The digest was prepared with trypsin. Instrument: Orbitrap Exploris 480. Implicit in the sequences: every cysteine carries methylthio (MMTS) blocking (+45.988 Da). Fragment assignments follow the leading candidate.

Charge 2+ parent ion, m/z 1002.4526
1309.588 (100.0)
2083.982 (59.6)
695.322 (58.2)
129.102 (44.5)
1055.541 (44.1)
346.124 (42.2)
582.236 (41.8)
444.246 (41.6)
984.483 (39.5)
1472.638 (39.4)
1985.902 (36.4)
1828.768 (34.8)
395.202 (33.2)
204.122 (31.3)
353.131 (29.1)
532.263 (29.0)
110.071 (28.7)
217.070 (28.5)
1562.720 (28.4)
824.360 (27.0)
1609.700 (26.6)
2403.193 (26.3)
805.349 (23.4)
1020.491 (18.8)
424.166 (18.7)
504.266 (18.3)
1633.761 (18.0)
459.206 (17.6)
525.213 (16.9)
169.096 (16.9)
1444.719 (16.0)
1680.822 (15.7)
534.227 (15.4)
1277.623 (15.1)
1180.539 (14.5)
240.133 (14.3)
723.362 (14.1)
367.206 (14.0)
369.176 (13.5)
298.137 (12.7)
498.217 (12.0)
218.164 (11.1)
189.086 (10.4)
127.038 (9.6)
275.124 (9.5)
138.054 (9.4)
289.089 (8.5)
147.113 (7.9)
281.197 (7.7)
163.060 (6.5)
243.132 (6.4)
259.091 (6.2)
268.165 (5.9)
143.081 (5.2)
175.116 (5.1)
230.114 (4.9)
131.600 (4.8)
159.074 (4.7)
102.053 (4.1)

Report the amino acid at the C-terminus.
Lysine [K].

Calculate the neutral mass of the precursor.
Subtract 1.00728 from the m/z and multiply the result by 2: 2002.891 Da.

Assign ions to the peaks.
E immonium 102.053
H immonium 110.071
y1-H2O 129.102
y1 147.113
b2 159.074
internal GTA 230.114
b3-H2O 240.133
internal IE 243.132
internal HH 275.124
y3 353.131
a4 367.206
b4 395.202
y4 424.166
a5 504.266
y5 525.213
b5 532.263
b10 2+ 534.227
y6 582.236
b6 695.322
y15 2+ 805.349
y8 824.360
b11 1180.539
b12 1309.588
y14 1472.638
b15-H2O 1562.720
y15 1609.700
b16-H2O 1633.761

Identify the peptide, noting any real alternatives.
TGVHHYSGNNIELGTACGK (confidence 99%)

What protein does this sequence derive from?
Large ribosomal subunit protein eL30 (EOD39_1712, A0A444U909, Acipenser ruthenus), residues 69 to 87 (other genes whose proteins hold it: 2).

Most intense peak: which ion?
The ion b12 accounts for m/z 1309.588: the first 12 residues (TGVHHYSGNNIE), charge 1+.

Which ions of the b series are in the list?
b2, b4, b5, b6, b10, b11 and b12.

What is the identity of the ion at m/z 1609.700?
The ion observed at m/z 1609.700 is y15. It represents the last 15 residues (HYSGNNIELGTACGK), charge 1+.